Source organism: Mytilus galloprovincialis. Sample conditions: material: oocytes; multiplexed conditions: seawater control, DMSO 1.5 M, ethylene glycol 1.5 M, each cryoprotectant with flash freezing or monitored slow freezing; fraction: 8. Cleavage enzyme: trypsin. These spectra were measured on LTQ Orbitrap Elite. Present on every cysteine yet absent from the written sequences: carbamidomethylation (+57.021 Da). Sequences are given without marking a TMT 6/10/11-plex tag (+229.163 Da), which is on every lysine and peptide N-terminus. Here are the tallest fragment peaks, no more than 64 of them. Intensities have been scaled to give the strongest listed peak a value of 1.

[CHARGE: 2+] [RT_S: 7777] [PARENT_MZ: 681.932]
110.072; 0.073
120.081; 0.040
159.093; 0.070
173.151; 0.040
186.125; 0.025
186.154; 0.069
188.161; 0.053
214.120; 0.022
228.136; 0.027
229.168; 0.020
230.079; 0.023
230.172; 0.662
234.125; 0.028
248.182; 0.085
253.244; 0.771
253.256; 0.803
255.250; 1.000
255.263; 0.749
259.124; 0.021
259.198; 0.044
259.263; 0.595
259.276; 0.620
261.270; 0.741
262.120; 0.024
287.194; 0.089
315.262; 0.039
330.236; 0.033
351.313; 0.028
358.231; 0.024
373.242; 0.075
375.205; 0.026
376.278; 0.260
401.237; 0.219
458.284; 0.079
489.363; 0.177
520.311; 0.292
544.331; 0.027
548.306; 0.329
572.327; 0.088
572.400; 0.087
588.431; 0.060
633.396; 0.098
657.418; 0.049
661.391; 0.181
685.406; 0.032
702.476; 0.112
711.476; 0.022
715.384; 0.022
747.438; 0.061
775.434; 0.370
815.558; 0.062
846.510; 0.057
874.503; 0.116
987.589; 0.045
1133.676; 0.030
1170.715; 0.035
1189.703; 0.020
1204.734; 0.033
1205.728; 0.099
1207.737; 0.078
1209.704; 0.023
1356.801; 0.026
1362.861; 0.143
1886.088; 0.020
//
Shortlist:
* GNFINVLK	almost certain
Mods: only the fixed ones | Molecular formula: C58[13C]8H109N13[15N]2O15 | Calculated mass: 1361.8437 Da | Matched intensity: 34% | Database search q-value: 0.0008 | Source protein: Solute carrier family 25 (Mitochondrial phosphate transporter), member 23/24/25/41 (MGAL_10B016271, A0A8B6GJA5) | Neutral mass: 1361.849 Da | Residues whose order the peaks leave open: none
Annotation:
- cleaved tag, 230.172
- b5, 775.434
- b3, 548.306
- a3, 520.311
- y1, 376.278
- b2, 401.237
- b4, 661.391
- y2, 489.363
- parent, 1362.861
- b6, 874.503
- y4, 702.476
- a4, 633.396
- b1, 287.194
- a2, 373.242
- y5, 815.558
- a5, 747.438
- y3, 588.431
- a6, 846.510
- b7, 987.589
- a1, 259.198
- Imm-F, 120.081
- int(NFI), 375.205